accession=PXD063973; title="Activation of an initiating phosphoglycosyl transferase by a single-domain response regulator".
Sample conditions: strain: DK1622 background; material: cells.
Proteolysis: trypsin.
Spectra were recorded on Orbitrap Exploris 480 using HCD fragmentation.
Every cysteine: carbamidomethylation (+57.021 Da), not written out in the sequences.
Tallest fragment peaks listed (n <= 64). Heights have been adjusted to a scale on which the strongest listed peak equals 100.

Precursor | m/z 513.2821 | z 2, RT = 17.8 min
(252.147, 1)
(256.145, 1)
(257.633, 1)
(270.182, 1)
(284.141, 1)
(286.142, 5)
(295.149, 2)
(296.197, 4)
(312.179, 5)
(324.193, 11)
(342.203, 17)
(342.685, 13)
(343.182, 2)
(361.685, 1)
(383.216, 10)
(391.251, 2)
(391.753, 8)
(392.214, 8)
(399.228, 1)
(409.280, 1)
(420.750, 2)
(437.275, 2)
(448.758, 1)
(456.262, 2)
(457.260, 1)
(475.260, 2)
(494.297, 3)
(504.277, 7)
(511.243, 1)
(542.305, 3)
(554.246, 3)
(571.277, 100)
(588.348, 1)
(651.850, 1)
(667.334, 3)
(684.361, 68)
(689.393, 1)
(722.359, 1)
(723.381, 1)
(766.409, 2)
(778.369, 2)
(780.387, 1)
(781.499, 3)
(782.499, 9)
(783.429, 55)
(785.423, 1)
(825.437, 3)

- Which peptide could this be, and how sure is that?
  EIVIGMAHR
ID confidence: 0.99

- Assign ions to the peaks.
  312.179 is y2; 383.216 is y3; 257.633 is y4++; 571.277 is y5; 286.142 is y5++; 684.361 is y6; 342.685 is y6++; 783.429 is y7; 392.214 is y7++; 448.758 is y8++; 342.203 is b3; 295.149 is y2-NH3; 554.246 is y5-NH3; 667.334 is y6-NH3; 766.409 is y7-NH3; 324.193 is b3-H2O; 437.275 is b4-H2O; 494.297 is b5-H2O; 504.277 is p-H2O++; 270.182 is VIG internal

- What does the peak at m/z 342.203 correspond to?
  m/z 342.203 corresponds to b3, i.e. the first 3 residues (EIV), charge 1+.

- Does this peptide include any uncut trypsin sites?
  None present.

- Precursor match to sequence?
  Compared with the calculated m/z (513.2817), the error amounts to +0.8 ppm.

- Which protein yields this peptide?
  oxoglutarate dehydrogenase (succinyl-transferring) (sucA, Q1CZK3), residues 267 to 275.